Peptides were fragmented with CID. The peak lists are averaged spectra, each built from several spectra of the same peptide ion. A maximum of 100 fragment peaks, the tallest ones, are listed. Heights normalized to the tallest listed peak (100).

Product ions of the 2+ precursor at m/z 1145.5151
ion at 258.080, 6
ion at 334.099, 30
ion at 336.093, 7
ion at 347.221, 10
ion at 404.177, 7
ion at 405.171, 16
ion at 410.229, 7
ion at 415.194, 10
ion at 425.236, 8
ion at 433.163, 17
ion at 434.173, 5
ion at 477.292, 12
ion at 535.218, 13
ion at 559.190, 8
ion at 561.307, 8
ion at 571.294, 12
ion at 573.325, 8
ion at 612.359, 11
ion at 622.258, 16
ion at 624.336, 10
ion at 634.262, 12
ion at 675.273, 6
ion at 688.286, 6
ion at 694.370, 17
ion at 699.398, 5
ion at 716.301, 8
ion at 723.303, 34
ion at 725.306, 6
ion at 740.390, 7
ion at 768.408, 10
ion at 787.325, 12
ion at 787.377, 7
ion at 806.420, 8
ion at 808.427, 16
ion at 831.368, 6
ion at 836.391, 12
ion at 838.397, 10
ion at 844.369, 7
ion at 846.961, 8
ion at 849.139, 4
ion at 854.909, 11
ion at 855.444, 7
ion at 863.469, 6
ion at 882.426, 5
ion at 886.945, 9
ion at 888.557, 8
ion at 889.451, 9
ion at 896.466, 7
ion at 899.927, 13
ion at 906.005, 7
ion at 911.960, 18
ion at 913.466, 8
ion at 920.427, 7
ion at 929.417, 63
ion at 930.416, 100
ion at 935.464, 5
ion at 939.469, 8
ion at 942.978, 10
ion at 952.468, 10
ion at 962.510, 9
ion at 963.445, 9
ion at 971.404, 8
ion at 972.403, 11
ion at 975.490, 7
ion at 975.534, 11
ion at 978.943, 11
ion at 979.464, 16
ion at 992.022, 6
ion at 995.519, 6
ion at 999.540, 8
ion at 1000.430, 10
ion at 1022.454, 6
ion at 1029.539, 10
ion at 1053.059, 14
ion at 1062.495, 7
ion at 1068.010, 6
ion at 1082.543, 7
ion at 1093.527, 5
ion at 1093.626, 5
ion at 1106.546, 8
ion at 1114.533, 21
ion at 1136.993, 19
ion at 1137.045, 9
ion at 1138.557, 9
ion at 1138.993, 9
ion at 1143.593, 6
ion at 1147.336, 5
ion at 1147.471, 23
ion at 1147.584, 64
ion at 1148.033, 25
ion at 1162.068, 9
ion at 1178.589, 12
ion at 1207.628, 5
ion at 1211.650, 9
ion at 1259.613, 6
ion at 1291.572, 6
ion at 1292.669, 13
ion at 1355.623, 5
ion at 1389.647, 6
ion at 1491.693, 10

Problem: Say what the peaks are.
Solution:
404.177 y3
535.218 y4
622.258 y5
723.303 y6
836.391 y7
1259.613 y10
929.417 y15++
978.943 y16++
334.099 b3
433.163 b4
716.301 b6
787.325 b7
1291.572 b11
920.427 y15-H2O++
405.171 a4
1136.993 p-NH3++
434.173 b4 iso1

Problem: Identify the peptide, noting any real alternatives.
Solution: SDMVPWADEFLYLTSMPC(+57.02)K
Certainty: 99%

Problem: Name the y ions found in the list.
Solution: y3, y4, y5, y6, y7, y10, y15 and y16.